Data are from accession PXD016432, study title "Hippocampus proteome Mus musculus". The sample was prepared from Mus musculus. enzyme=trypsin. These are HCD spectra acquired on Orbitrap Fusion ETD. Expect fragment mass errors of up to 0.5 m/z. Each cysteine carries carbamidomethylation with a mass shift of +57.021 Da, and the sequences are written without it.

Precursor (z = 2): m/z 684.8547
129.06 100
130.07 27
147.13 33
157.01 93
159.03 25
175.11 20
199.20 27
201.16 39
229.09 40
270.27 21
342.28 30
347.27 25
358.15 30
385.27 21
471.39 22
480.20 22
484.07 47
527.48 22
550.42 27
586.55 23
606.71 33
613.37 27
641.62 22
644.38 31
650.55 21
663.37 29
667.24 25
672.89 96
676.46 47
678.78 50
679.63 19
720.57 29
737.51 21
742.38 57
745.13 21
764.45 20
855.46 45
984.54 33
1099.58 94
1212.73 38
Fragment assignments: {"129.06": "a(1)", "1099.58": "y(9)", "157.01": "b(1)", "742.38": "y(6)", "855.46": "y(7)", "1212.73": "y(10)", "984.54": "y(8)", "147.13": "y(1)", "606.71": "y(10)++", "550.42": "y(9)++", "613.37": "y(5)", "347.27": "y(3)", "385.27": "b(3)", "270.27": "b(2)"}
Sequence: [+43.0058]-ILDEIEEHSIK (80%)
Neutral mass: 1367.695 Da